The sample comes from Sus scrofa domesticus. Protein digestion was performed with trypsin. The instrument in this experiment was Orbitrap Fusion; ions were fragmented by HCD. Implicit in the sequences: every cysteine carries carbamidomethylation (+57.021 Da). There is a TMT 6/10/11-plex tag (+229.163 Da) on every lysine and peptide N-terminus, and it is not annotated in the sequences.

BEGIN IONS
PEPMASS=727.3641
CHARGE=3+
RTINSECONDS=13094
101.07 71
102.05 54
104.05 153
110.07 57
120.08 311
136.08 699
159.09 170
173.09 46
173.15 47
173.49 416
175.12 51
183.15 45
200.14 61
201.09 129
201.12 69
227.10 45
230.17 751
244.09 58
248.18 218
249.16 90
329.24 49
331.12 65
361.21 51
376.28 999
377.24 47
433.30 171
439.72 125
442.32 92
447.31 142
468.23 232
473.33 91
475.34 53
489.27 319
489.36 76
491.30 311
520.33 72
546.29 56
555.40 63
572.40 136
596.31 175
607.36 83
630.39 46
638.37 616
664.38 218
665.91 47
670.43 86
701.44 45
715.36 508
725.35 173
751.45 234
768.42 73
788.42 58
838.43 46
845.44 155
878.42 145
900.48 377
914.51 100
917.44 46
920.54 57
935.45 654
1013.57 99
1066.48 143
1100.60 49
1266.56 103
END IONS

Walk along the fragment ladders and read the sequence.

Precursor at m/z 727.3641 and 3+, hence neutral mass 2179.070 Da.

y series, C-terminal residue first, counted from water plus a proton (19.018):
y1 376.28: +357.26 = K(+229.16)
y2 491.30: +115.02 = D
y3 638.37: +147.07 = F
y4 751.45: +113.08 = L/I
y5 914.51: +163.06 = Y
From the last y ion to the intact peptide (MH+): 1265.57 = a gap of unknown composition

b ladder (N-terminus first), start = proton (1.007):
b1 361.21: +360.20 = M with the terminal +229.16
b? 489.27: +128.06 = a gap (could be Q, or A + G, in either order)
b? 715.36: +226.09 = a gap (could be E + P, in either order)
b? 878.42: +163.06 = Y
b? 935.45: +57.03 = G
b? 1066.48: +131.03 = M
b? 1266.56: +200.08 = a gap (could be A + E, in either order)

Reading, N- to C-terminus: M<128.06><226.09>YGM<200.08>YLFDK (unresolved stretches are given as masses). I and L are not distinguished.

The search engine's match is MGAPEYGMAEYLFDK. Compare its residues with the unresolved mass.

128.06: GA, 128.059 by calculation
226.09: PE, 226.095 by calculation
200.08: AE, 200.080 by calculation
Total: 2179.074 Da calculated, 2179.070 Da from the precursor.

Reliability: confident, 99%
Fragment assignments: [(102.05, "imm. E"), (104.05, "imm. M"), (120.08, "imm. F"), (136.08, "imm. Y"), (173.09, "int. AE-28"), (201.09, "int. AE"), (227.10, "int. PE"), (230.17, "intact tag"), (361.21, "b1"), (376.28, "y1"), (489.27, "b3"), (491.30, "y2"), (638.37, "y3"), (715.36, "b5"), (751.45, "y4"), (878.42, "b6"), (914.51, "y5"), (917.44, "b7-18"), (935.45, "b7"), (1066.48, "b8"), (1266.56, "b10")]